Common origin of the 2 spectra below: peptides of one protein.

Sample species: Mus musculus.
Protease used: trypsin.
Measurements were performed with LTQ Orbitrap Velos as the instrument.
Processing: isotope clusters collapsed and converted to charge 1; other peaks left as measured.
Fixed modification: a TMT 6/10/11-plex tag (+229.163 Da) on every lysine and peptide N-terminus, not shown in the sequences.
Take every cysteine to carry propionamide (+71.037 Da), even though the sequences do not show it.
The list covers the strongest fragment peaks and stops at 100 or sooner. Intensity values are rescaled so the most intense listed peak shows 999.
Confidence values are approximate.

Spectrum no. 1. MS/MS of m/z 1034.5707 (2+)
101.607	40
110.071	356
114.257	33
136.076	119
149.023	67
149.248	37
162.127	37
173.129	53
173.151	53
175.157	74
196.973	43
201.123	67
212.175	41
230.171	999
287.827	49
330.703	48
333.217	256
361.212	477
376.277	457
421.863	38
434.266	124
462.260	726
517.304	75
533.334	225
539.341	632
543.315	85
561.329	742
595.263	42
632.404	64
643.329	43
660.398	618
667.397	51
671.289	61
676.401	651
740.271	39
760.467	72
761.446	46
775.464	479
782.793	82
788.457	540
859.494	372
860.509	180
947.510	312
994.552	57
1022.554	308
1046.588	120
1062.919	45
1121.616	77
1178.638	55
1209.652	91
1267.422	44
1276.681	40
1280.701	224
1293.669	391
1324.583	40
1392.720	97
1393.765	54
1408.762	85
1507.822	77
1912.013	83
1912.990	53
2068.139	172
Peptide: MTVVQAYVGDVHYK 0.99
Matched peaks: 230.171 cleaved tag; 561.329 b(3); 462.260 b(2); 676.401 y(3); 539.341 y(2); 660.398 b(4); 788.457 b(5); 775.464 y(4); 361.212 b(1); 376.277 y(1); 1293.669 b(10); 859.494 b(6); 110.071 immonium H; 947.510 y(6); 1022.554 b(7); 333.217 a(1); 533.334 a(3); 2068.139 p; 434.266 a(2); 1046.588 y(7); 136.076 immonium Y; 1209.652 y(8); 543.315 b(3)-H2O; 1121.616 b(8); 1507.822 y(11); 201.123 int TV; 632.404 a(4); 1178.638 b(9); 173.129 int TV-CO

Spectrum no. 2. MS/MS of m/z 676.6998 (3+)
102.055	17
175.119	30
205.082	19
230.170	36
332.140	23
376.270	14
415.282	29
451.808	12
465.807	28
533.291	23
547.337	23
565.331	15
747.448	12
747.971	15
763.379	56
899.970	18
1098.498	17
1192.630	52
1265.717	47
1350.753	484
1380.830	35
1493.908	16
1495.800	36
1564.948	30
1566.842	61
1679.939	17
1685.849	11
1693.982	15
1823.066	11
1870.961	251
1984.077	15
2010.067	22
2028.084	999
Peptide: IKETYGDTEAICR 0.99
Matched peaks: 2028.084 p; 1566.842 b(10); 763.379 y(6); 1265.717 b(7); 230.170 cleaved tag; 1495.800 b(9); 175.119 y(1); 415.282 b(3)++; 465.807 b(4)++; 547.337 b(5)++; 533.291 y(4); 332.140 y(2)-NH3; 102.055 immonium E; 1679.939 b(11); 1098.498 y(9); 1685.849 y(12)

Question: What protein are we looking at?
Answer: Plasma membrane calcium-transporting ATPase 2 (Atp2b2, Q9R0K7).

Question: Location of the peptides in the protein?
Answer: IKETYGDTEAICR (46-58), MTVVQAYVGDVHYK (464-477).

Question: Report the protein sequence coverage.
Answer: That is 27 of 1198 residues, so 2%.